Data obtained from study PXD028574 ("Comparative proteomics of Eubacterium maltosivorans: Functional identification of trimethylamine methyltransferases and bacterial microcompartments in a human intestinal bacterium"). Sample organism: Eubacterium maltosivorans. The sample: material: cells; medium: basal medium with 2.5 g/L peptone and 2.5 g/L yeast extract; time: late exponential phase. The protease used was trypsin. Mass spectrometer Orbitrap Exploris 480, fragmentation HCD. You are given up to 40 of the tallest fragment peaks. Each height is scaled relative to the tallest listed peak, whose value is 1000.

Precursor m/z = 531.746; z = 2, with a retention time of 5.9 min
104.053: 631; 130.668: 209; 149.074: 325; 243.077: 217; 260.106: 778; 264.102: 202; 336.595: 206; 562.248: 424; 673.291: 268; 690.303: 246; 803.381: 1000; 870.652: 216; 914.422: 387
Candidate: MQIQNGDEK
Certainty: 0.90
Competing matches: none
Molecular formula: C42H71N13O17S; Explained intensity: 77%; Bond coverage: 3 of 8; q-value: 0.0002; From protein: tRNA uridine 5-carboxymethylaminomethyl modification enzyme MnmG (mnmG, A0A4P9CBN3); Protein positions: 216-224; Species: Eubacterium maltosivorans; Residues whose order the peaks leave open: M1-Q2, N5-K9
Assignments: 803.38 is y7, 260.11 is b2, 104.05 is Imm-M, 562.25 is y5, 914.42 is y8-NH3, 673.29 is y6-NH3, 690.30 is y6, 243.08 is b2-NH3